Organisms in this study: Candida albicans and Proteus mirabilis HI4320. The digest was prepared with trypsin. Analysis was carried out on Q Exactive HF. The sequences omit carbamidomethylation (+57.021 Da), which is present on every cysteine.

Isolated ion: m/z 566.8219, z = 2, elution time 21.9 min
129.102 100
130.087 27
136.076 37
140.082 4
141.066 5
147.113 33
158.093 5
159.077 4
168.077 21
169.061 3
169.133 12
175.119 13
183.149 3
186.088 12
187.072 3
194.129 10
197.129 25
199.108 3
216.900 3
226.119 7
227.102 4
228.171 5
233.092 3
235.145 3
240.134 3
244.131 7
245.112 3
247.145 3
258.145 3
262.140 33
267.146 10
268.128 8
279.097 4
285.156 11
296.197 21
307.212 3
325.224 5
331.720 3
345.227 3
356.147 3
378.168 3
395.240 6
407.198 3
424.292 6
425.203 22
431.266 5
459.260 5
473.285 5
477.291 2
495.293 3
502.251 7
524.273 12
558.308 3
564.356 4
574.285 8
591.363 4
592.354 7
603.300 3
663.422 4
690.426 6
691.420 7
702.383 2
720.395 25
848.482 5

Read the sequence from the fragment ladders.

For precursor m/z 566.8219 and charge 2+: neutral mass 1131.629 Da.

Start at 19.018 (water plus a proton) and follow the y series from the C-terminus:
y1 147.113: +128.095 = K
y2 262.140: +115.027 = D
y3 425.203: +163.063 = Y
y4 524.273: +99.070 = V
y6 720.395: +196.122 = a gap that could be P + V
y7 848.482: +128.087 = K
MH+ - last y ion: 284.15 = a gap that could be Q + R

From a start of one proton (1.007), the b ions read from the N-terminal end:
b2 186.088: +185.081 = a gap that could be A + N, or G + Q
b3 285.156: +99.068 = V

Reading, N- to C-terminus: [gap 185.081]VK[gap 196.122]VYDK (unresolved stretches are given as masses).

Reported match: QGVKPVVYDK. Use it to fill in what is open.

- QG: calculated 185.080, observed 185.081
- PV: calculated 196.121, observed 196.122
Calculated mass 1131.629 Da; observed 1131.629 Da.

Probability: 0.99
Peak labels:
147.113 y1 +K
262.140 y2 +D
425.203 y3 +Y
524.273 y4 +V
720.395 y6 +PV
848.482 y7 +K
186.088 b2 +QG
285.156 b3 +V
129.102 y1-H2O
130.087 y1-NH3
244.131 y2-H2O
245.112 y2-NH3
407.198 y3-H2O
702.383 y6-H2O
168.077 b2-H2O
169.061 b2-NH3
267.146 b3-H2O
268.128 b3-NH3
395.240 b4-H2O
247.145 b5-NH3++
591.363 b6-H2O
592.354 b6-NH3
690.426 b7-H2O
691.420 b7-NH3
158.093 a2
558.308 p-NH3++
169.133 internal PV-CO
197.129 internal PV
228.171 internal VK
279.097 internal YD
296.197 internal PVV
325.224 internal VKP
378.168 internal VYD
424.292 internal VKPV
459.260 internal PVVY
574.285 internal PVVYD
136.076 imm. Y